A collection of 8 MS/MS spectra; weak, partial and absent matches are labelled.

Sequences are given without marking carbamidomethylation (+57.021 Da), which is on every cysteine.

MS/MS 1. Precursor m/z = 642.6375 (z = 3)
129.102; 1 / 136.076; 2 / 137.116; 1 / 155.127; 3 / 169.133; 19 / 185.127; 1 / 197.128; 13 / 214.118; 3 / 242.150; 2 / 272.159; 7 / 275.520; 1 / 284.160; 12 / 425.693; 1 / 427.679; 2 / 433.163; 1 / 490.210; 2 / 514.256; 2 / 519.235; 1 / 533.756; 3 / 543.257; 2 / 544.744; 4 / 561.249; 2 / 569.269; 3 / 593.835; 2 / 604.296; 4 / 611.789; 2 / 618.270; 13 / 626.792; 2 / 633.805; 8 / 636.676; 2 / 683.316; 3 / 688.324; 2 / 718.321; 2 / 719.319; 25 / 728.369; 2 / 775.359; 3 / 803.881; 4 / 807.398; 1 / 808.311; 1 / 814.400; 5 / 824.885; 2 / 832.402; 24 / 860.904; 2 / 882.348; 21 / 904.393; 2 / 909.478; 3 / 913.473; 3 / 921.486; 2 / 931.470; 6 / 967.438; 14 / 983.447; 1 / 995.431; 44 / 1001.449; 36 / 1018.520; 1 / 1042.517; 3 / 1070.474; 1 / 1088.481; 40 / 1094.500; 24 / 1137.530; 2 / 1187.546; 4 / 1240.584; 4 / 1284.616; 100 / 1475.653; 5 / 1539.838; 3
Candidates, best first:
- YNHSHDQLVLTGSSDSR[Label:13C(6)15N(4)] - near certain, 99%
Matched peaks:
129.102; 1 = unknown / 136.076; 2 = Imm-Y / 137.116; 1 = unknown / 155.127; 3 = unknown / 169.133; 19 = unknown / 185.127; 1 = y(1) / 197.128; 13 = unknown / 214.118; 3 = unknown / 242.150; 2 = unknown / 272.159; 7 = y(2) / 275.520; 1 = unknown / 284.160; 12 = unknown / 425.693; 1 = unknown / 427.679; 2 = unknown / 433.163; 1 = b(7)-17^2 / 490.210; 2 = unknown / 514.256; 2 = unknown / 519.235; 1 = unknown / 533.756; 3 = unknown / 543.257; 2 = unknown / 544.744; 4 = unknown / 561.249; 2 = y(5) / 569.269; 3 = unknown / 593.835; 2 = unknown / 604.296; 4 = b(10)^2 / 611.789; 2 = unknown / 618.270; 13 = y(6) / 626.792; 2 = unknown / 633.805; 8 = unknown / 636.676; 2 = unknown / 683.316; 3 = unknown / 688.324; 2 = unknown / 718.321; 2 = unknown / 719.319; 25 = y(7) / 728.369; 2 = unknown / 775.359; 3 = unknown / 803.881; 4 = unknown / 807.398; 1 = unknown / 808.311; 1 = unknown / 814.400; 5 = y(8)-18 / 824.885; 2 = unknown / 832.402; 24 = y(8) / 860.904; 2 = unknown / 882.348; 21 = b(7) / 904.393; 2 = unknown / 909.478; 3 = unknown / 913.473; 3 = unknown / 921.486; 2 = unknown / 931.470; 6 = y(9) / 967.438; 14 = a(8) / 983.447; 1 = unknown / 995.431; 44 = b(8) / 1001.449; 36 = unknown / 1018.520; 1 = unknown / 1042.517; 3 = unknown / 1070.474; 1 = unknown / 1088.481; 40 = unknown / 1094.500; 24 = b(9) / 1137.530; 2 = unknown / 1187.546; 4 = unknown / 1240.584; 4 = unknown / 1284.616; 100 = unknown / 1475.653; 5 = unknown / 1539.838; 3 = unknown

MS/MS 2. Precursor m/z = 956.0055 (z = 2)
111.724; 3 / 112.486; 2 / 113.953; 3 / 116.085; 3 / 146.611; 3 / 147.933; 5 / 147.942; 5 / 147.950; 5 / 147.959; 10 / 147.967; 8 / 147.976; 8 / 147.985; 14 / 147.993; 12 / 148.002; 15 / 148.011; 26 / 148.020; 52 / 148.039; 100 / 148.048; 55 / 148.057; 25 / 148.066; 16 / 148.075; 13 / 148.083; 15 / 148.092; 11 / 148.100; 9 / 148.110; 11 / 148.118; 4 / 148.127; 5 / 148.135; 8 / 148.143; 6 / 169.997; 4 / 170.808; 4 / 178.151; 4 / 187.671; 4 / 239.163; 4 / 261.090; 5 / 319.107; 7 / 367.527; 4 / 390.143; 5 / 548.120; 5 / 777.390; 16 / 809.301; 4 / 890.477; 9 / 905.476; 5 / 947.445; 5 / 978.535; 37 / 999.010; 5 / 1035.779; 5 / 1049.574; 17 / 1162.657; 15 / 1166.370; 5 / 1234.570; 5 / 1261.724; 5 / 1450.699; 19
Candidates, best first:
- EMIFEVLAPLAENDAIK[Label:13C(6)15N(2)] - likely, 65%
- anything else - long shot, 35%
Matched peaks:
111.724; 3 = unknown / 112.486; 2 = unknown / 113.953; 3 = unknown / 116.085; 3 = unknown / 146.611; 3 = unknown / 147.933; 5 = unknown / 147.942; 5 = unknown / 147.950; 5 = unknown / 147.959; 10 = unknown / 147.967; 8 = unknown / 147.976; 8 = unknown / 147.985; 14 = unknown / 147.993; 12 = unknown / 148.002; 15 = unknown / 148.011; 26 = unknown / 148.020; 52 = unknown / 148.039; 100 = unknown / 148.048; 55 = unknown / 148.057; 25 = unknown / 148.066; 16 = unknown / 148.075; 13 = unknown / 148.083; 15 = unknown / 148.092; 11 = unknown / 148.100; 9 = unknown / 148.110; 11 = unknown / 148.118; 4 = unknown / 148.127; 5 = unknown / 148.135; 8 = unknown / 148.143; 6 = unknown / 169.997; 4 = unknown / 170.808; 4 = unknown / 178.151; 4 = unknown / 187.671; 4 = unknown / 239.163; 4 = unknown / 261.090; 5 = b(2) / 319.107; 7 = unknown / 367.527; 4 = unknown / 390.143; 5 = unknown / 548.120; 5 = unknown / 777.390; 16 = unknown / 809.301; 4 = unknown / 890.477; 9 = unknown / 905.476; 5 = unknown / 947.445; 5 = unknown / 978.535; 37 = y(9) / 999.010; 5 = unknown / 1035.779; 5 = unknown / 1049.574; 17 = y(10) / 1162.657; 15 = y(11) / 1166.370; 5 = unknown / 1234.570; 5 = unknown / 1261.724; 5 = y(12) / 1450.699; 19 = unknown

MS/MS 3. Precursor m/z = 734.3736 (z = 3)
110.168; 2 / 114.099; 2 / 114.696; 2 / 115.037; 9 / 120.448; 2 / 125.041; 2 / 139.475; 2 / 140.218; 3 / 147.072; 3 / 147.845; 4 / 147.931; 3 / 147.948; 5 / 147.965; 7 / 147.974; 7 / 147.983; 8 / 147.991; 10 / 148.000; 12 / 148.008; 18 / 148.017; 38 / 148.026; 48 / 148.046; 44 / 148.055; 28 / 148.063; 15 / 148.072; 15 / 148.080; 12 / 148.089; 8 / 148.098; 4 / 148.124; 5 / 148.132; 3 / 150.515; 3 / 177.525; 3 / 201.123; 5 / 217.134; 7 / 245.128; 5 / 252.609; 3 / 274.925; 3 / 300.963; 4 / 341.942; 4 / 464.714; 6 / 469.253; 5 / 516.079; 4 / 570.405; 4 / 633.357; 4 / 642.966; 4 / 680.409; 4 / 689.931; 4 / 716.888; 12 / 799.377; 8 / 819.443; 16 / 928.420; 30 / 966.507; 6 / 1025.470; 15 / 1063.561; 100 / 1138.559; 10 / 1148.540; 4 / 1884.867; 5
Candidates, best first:
- AFHITNDEPIPFWTFLSR[Label:13C(6)15N(4)] - very likely, 90%
Matched peaks:
110.168; 2 = unknown / 114.099; 2 = unknown / 114.696; 2 = unknown / 115.037; 9 = unknown / 120.448; 2 = unknown / 125.041; 2 = unknown / 139.475; 2 = unknown / 140.218; 3 = unknown / 147.072; 3 = unknown / 147.845; 4 = unknown / 147.931; 3 = unknown / 147.948; 5 = unknown / 147.965; 7 = unknown / 147.974; 7 = unknown / 147.983; 8 = unknown / 147.991; 10 = unknown / 148.000; 12 = unknown / 148.008; 18 = unknown / 148.017; 38 = unknown / 148.026; 48 = unknown / 148.046; 44 = unknown / 148.055; 28 = unknown / 148.063; 15 = unknown / 148.072; 15 = unknown / 148.080; 12 = unknown / 148.089; 8 = unknown / 148.098; 4 = unknown / 148.124; 5 = unknown / 148.132; 3 = unknown / 150.515; 3 = unknown / 177.525; 3 = unknown / 201.123; 5 = unknown / 217.134; 7 = unknown / 245.128; 5 = unknown / 252.609; 3 = unknown / 274.925; 3 = unknown / 300.963; 4 = unknown / 341.942; 4 = unknown / 464.714; 6 = b(8)^2 / 469.253; 5 = b(4) / 516.079; 4 = unknown / 570.405; 4 = unknown / 633.357; 4 = y(5) / 642.966; 4 = unknown / 680.409; 4 = unknown / 689.931; 4 = unknown / 716.888; 12 = unknown / 799.377; 8 = b(7) / 819.443; 16 = y(6) / 928.420; 30 = b(8) / 966.507; 6 = y(7) / 1025.470; 15 = b(9) / 1063.561; 100 = y(8) / 1138.559; 10 = b(10) / 1148.540; 4 = unknown / 1884.867; 5 = unknown

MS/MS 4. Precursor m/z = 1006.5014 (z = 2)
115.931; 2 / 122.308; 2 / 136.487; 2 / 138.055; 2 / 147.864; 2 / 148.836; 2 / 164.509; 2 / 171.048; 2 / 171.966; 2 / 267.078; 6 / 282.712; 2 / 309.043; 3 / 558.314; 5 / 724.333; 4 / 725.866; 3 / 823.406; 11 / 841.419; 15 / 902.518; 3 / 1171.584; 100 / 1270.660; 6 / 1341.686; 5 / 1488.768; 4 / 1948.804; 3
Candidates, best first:
- EK[Label:13C(6)15N(2)]EEFAVPENSSVQQFK[Label:13C(6)15N(2)] - very likely, 90%
Matched peaks:
115.931; 2 = unknown / 122.308; 2 = unknown / 136.487; 2 = unknown / 138.055; 2 = unknown / 147.864; 2 = unknown / 148.836; 2 = unknown / 164.509; 2 = unknown / 171.048; 2 = unknown / 171.966; 2 = unknown / 267.078; 6 = unknown / 282.712; 2 = unknown / 309.043; 3 = unknown / 558.314; 5 = y(4) / 724.333; 4 = b(6)-18 / 725.866; 3 = unknown / 823.406; 11 = b(7)-18 / 841.419; 15 = b(7) / 902.518; 3 = unknown / 1171.584; 100 = y(10) / 1270.660; 6 = y(11) / 1341.686; 5 = y(12) / 1488.768; 4 = y(13) / 1948.804; 3 = unknown

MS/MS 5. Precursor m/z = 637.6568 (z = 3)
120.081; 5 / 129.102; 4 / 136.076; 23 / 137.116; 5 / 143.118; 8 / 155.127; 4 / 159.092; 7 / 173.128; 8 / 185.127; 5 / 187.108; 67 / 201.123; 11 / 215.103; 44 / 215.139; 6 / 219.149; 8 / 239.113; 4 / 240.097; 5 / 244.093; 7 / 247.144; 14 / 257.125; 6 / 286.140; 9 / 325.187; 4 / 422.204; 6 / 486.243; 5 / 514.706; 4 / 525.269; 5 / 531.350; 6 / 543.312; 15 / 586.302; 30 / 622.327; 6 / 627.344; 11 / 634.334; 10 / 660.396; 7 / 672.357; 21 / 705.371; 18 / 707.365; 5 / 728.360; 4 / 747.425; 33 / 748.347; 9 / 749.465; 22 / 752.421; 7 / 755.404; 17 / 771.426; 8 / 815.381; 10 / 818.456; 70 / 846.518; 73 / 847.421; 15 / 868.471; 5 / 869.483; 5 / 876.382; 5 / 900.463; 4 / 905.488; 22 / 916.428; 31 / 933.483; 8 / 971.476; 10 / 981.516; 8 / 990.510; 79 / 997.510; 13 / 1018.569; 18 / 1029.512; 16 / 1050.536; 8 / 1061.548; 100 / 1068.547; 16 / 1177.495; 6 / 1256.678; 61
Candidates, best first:
- WK[Label:13C(6)15N(2)]GENVSTTEVEGTLSR[Label:13C(6)15N(4)] - likely, 70%
- anything else - long shot, 30%
Matched peaks:
120.081; 5 = unknown / 129.102; 4 = unknown / 136.076; 23 = unknown / 137.116; 5 = unknown / 143.118; 8 = unknown / 155.127; 4 = unknown / 159.092; 7 = Imm-W / 173.128; 8 = unknown / 185.127; 5 = y(1) / 187.108; 67 = unknown / 201.123; 11 = unknown / 215.103; 44 = unknown / 215.139; 6 = unknown / 219.149; 8 = unknown / 239.113; 4 = unknown / 240.097; 5 = unknown / 244.093; 7 = unknown / 247.144; 14 = unknown / 257.125; 6 = unknown / 286.140; 9 = unknown / 325.187; 4 = unknown / 422.204; 6 = unknown / 486.243; 5 = unknown / 514.706; 4 = unknown / 525.269; 5 = unknown / 531.350; 6 = unknown / 543.312; 15 = y(5) / 586.302; 30 = y(11)-18^2 / 622.327; 6 = unknown / 627.344; 11 = unknown / 634.334; 10 = unknown / 660.396; 7 = unknown / 672.357; 21 = y(6) / 705.371; 18 = unknown / 707.365; 5 = unknown / 728.360; 4 = unknown / 747.425; 33 = unknown / 748.347; 9 = unknown / 749.465; 22 = unknown / 752.421; 7 = unknown / 755.404; 17 = unknown / 771.426; 8 = y(7) / 815.381; 10 = unknown / 818.456; 70 = unknown / 846.518; 73 = unknown / 847.421; 15 = unknown / 868.471; 5 = unknown / 869.483; 5 = unknown / 876.382; 5 = unknown / 900.463; 4 = y(8) / 905.488; 22 = unknown / 916.428; 31 = unknown / 933.483; 8 = unknown / 971.476; 10 = unknown / 981.516; 8 = unknown / 990.510; 79 = unknown / 997.510; 13 = unknown / 1018.569; 18 = unknown / 1029.512; 16 = unknown / 1050.536; 8 = unknown / 1061.548; 100 = unknown / 1068.547; 16 = unknown / 1177.495; 6 = unknown / 1256.678; 61 = unknown

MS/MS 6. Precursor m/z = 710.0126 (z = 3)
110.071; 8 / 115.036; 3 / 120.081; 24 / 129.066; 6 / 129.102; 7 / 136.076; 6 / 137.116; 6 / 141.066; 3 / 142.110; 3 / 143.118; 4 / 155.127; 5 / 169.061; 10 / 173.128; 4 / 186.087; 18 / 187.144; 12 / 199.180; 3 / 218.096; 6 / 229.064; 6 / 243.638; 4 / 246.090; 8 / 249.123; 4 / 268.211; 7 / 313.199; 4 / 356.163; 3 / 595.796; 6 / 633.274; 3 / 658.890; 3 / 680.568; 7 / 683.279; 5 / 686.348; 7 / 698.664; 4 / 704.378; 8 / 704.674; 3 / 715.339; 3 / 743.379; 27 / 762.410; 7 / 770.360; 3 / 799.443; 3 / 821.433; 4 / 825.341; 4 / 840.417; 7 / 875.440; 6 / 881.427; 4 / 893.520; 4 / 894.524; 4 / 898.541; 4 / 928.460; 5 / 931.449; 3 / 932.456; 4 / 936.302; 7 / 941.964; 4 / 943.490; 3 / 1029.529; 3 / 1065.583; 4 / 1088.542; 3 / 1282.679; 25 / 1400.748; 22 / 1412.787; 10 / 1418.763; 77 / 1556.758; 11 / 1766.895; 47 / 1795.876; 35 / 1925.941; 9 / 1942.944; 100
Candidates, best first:
- GQFNFDHPDAFDNELILK[Label:13C(6)15N(2)] - long shot, 30%
- anything else - likely, 70%
Matched peaks:
110.071; 8 = Imm-H / 115.036; 3 = unknown / 120.081; 24 = Imm-F / 129.066; 6 = unknown / 129.102; 7 = unknown / 136.076; 6 = unknown / 137.116; 6 = y(1)-18 / 141.066; 3 = unknown / 142.110; 3 = unknown / 143.118; 4 = unknown / 155.127; 5 = y(1) / 169.061; 10 = b(2)-17 / 173.128; 4 = unknown / 186.087; 18 = b(2) / 187.144; 12 = unknown / 199.180; 3 = unknown / 218.096; 6 = unknown / 229.064; 6 = unknown / 243.638; 4 = unknown / 246.090; 8 = unknown / 249.123; 4 = unknown / 268.211; 7 = y(2) / 313.199; 4 = unknown / 356.163; 3 = unknown / 595.796; 6 = unknown / 633.274; 3 = unknown / 658.890; 3 = unknown / 680.568; 7 = unknown / 683.279; 5 = unknown / 686.348; 7 = unknown / 698.664; 4 = unknown / 704.378; 8 = unknown / 704.674; 3 = unknown / 715.339; 3 = unknown / 743.379; 27 = unknown / 762.410; 7 = unknown / 770.360; 3 = unknown / 799.443; 3 = unknown / 821.433; 4 = unknown / 825.341; 4 = unknown / 840.417; 7 = unknown / 875.440; 6 = unknown / 881.427; 4 = unknown / 893.520; 4 = unknown / 894.524; 4 = unknown / 898.541; 4 = unknown / 928.460; 5 = unknown / 931.449; 3 = unknown / 932.456; 4 = unknown / 936.302; 7 = unknown / 941.964; 4 = unknown / 943.490; 3 = unknown / 1029.529; 3 = unknown / 1065.583; 4 = unknown / 1088.542; 3 = unknown / 1282.679; 25 = y(11) / 1400.748; 22 = unknown / 1412.787; 10 = unknown / 1418.763; 77 = unknown / 1556.758; 11 = unknown / 1766.895; 47 = unknown / 1795.876; 35 = y(15) / 1925.941; 9 = unknown / 1942.944; 100 = y(16)

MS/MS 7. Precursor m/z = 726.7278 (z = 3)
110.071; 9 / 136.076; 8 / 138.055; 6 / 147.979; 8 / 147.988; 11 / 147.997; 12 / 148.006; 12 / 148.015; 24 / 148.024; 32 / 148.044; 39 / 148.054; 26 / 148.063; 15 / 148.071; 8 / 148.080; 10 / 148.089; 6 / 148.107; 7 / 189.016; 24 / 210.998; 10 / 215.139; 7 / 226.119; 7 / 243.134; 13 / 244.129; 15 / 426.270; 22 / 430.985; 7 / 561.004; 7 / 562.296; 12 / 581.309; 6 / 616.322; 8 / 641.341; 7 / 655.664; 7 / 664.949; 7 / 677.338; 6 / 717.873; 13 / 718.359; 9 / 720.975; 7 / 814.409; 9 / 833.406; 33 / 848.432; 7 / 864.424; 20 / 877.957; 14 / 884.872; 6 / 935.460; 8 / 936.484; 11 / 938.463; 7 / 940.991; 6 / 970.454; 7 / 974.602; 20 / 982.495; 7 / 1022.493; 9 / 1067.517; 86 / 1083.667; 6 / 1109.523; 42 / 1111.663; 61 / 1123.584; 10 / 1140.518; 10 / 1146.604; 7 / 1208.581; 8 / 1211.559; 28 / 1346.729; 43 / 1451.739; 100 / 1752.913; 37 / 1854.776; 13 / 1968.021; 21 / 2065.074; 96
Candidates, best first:
- LSALR[Label:13C(6)15N(4)]PIVNHPHYEDAGLR[Label:13C(6)15N(4)] - very likely, 85%
- anything else - long shot, 15%
Matched peaks:
110.071; 9 = Imm-H / 136.076; 8 = Imm-Y / 138.055; 6 = unknown / 147.979; 8 = unknown / 147.988; 11 = unknown / 147.997; 12 = unknown / 148.006; 12 = unknown / 148.015; 24 = unknown / 148.024; 32 = unknown / 148.044; 39 = unknown / 148.054; 26 = unknown / 148.063; 15 = unknown / 148.071; 8 = unknown / 148.080; 10 = unknown / 148.089; 6 = unknown / 148.107; 7 = unknown / 189.016; 24 = unknown / 210.998; 10 = unknown / 215.139; 7 = unknown / 226.119; 7 = unknown / 243.134; 13 = unknown / 244.129; 15 = unknown / 426.270; 22 = y(4) / 430.985; 7 = unknown / 561.004; 7 = unknown / 562.296; 12 = unknown / 581.309; 6 = unknown / 616.322; 8 = unknown / 641.341; 7 = unknown / 655.664; 7 = unknown / 664.949; 7 = unknown / 677.338; 6 = unknown / 717.873; 13 = unknown / 718.359; 9 = unknown / 720.975; 7 = unknown / 814.409; 9 = y(14)^2 / 833.406; 33 = y(7) / 848.432; 7 = unknown / 864.424; 20 = unknown / 877.957; 14 = unknown / 884.872; 6 = unknown / 935.460; 8 = unknown / 936.484; 11 = unknown / 938.463; 7 = unknown / 940.991; 6 = b(17)^2 / 970.454; 7 = y(8) / 974.602; 20 = b(9) / 982.495; 7 = unknown / 1022.493; 9 = unknown / 1067.517; 86 = y(9) / 1083.667; 6 = a(10) / 1109.523; 42 = unknown / 1111.663; 61 = b(10) / 1123.584; 10 = unknown / 1140.518; 10 = unknown / 1146.604; 7 = unknown / 1208.581; 8 = unknown / 1211.559; 28 = unknown / 1346.729; 43 = unknown / 1451.739; 100 = unknown / 1752.913; 37 = b(15) / 1854.776; 13 = unknown / 1968.021; 21 = unknown / 2065.074; 96 = y(18)

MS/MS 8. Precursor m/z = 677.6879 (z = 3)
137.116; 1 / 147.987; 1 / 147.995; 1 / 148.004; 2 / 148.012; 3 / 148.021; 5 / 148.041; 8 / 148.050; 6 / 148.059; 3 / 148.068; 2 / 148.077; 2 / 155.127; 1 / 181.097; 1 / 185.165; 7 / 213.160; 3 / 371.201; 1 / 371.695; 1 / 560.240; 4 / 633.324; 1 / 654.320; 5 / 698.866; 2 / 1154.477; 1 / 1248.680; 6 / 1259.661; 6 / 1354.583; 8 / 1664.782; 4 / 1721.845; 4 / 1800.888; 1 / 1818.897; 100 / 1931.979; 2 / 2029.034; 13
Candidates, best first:
- VLPGMHHPIQMK[Label:13C(6)15N(2)]PADSEK[Label:13C(6)15N(2)] - very likely, 90%
Matched peaks:
137.116; 1 = y(1)-18 / 147.987; 1 = unknown / 147.995; 1 = unknown / 148.004; 2 = unknown / 148.012; 3 = unknown / 148.021; 5 = unknown / 148.041; 8 = unknown / 148.050; 6 = unknown / 148.059; 3 = unknown / 148.068; 2 = unknown / 148.077; 2 = unknown / 155.127; 1 = y(1) / 181.097; 1 = unknown / 185.165; 7 = a(2) / 213.160; 3 = b(2) / 371.201; 1 = y(3) / 371.695; 1 = unknown / 560.240; 4 = internal-PGMHH / 633.324; 1 = unknown / 654.320; 5 = y(6) / 698.866; 2 = y(12)^2 / 1154.477; 1 = unknown / 1248.680; 6 = unknown / 1259.661; 6 = y(11) / 1354.583; 8 = unknown / 1664.782; 4 = unknown / 1721.845; 4 = y(15) / 1800.888; 1 = y(16)-18 / 1818.897; 100 = y(16) / 1931.979; 2 = y(17) / 2029.034; 13 = unknown

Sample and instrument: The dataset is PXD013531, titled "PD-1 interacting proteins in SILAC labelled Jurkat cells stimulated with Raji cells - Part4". Sample: Homo sapiens. Jurkat-PD-1-OST cells mixed with SILAC heavy (Lys8/Arg10) Raji cells plus SEE, lysed in n-dodecyl-β-maltoside, Strep-Tactin affinity purification, trypsin digestion; Orbitrap Fusion Lumos HCD data-dependent acquisition. Protease: trypsin. Spectra were acquired on Orbitrap Fusion Lumos. The peak lists were processed by MaxQuant, which moves fragments of known charge to their 1+ m/z.